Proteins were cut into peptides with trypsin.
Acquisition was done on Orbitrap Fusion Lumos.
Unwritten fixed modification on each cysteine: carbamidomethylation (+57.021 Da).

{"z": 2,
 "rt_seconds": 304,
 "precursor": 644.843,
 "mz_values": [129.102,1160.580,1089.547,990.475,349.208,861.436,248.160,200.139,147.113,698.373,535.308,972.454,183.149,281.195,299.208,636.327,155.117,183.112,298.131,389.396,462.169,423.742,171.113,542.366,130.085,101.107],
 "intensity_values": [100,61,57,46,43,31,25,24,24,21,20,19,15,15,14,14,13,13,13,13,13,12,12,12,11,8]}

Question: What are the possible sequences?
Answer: KAVEYYSVTTK
Confidence: 0.99
Runners-up: -

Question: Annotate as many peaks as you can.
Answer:
a1+: 101.107
y1-H2O+: 129.102
y1-NH3+: 130.085
y1+: 147.113
int(AV): 171.113
b2-NH3+: 183.112
b2+: 200.139
y2+: 248.160
b3-H2O+: 281.195
b3+: 299.208
y3+: 349.208
y5+: 535.308
parent-NH3++: 636.327
y6+: 698.373
y7+: 861.436
y8+: 990.475
y9+: 1089.547
y10+: 1160.580